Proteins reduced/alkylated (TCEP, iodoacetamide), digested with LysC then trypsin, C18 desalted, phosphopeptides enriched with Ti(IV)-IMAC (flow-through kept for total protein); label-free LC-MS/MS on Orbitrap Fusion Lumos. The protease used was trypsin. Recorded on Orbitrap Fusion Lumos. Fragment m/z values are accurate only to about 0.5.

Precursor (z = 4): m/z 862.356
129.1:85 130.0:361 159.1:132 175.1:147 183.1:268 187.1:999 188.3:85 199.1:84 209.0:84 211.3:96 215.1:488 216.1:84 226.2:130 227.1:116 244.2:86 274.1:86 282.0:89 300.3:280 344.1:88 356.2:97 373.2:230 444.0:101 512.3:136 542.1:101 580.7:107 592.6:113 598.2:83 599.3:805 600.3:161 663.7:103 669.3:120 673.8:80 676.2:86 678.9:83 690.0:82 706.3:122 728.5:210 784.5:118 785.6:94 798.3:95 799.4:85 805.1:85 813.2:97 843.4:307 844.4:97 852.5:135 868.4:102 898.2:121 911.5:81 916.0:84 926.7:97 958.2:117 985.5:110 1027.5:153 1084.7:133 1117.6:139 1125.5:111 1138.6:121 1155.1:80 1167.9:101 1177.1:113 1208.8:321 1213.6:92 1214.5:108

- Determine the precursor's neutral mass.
  From (m/z − 1.00728) × 4 we get 3445.395 Da.

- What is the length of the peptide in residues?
  Residue count: 28.

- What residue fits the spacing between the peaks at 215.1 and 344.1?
  Measured gap 129.0 versus residue mass 129.0: a match to glutamate (E).

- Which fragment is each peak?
  175.1: y1 +R, 274.1: y2 +V, 373.2: y3 +V, 599.3: y5 +PE, 300.3: y5++, 728.5: y6 +E, 843.4: y7 +D, 1125.5: y9 +S[+79.9663]D, 215.1: b2 +TL, 344.1: b3 +E, 676.2: b12++, 798.3: b14++ +ED, 356.2: y3-NH3, 1213.6: y10-H3PO4, 911.5: b16-H2O++, 187.1: a2, 159.1: Imm-W, 600.3: y5 iso1, 844.4: y7 iso1

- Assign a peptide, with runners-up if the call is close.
  TLEPIPKEENAEEDDES[+79.9663]EWS[+79.9663]DDEPEVVR 0.98

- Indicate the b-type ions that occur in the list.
  b2, b3, b12 and b14.

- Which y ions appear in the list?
  y1, y2, y3, y5, y6, y7 and y9.

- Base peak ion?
  m/z 187.1, ion a2, the first 2 residues (TL), charge 1+, minus CO.

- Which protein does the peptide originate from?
  Ribosome-associated complex subunit SSZ1 (SSZ1, P38788), residues 461 to 488.